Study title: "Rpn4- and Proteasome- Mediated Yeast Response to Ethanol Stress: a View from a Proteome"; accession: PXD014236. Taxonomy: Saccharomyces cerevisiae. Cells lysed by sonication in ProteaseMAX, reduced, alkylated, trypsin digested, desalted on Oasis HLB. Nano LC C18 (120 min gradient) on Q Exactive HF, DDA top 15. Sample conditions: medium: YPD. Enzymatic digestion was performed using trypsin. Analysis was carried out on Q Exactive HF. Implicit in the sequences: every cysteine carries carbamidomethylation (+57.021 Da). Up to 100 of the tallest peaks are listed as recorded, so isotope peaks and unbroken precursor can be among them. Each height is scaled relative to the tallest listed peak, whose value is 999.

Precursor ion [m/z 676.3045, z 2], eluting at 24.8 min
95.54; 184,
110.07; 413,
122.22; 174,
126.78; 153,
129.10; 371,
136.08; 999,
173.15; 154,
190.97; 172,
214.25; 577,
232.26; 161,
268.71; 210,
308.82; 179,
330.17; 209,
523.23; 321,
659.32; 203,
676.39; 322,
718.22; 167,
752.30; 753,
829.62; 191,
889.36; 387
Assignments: 110.07 is imm(H), 136.08 is imm(Y), 523.23 is y4, 752.30 is y6, 889.36 is y7
Peptide: VSYIHNDSCTR, probability 90%
Modified residues: only the fixed ones
Elemental formula: C55H86N18O20S
Precursor mass error: -3.1 ppm
Intensity explained: 46%
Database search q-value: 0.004
Source protein: mRNA-capping enzyme subunit beta (CET1, O13297)
Position in protein: 459-469
Protein's organism: Saccharomyces cerevisiae
Precursor neutral mass: 1350.594 Da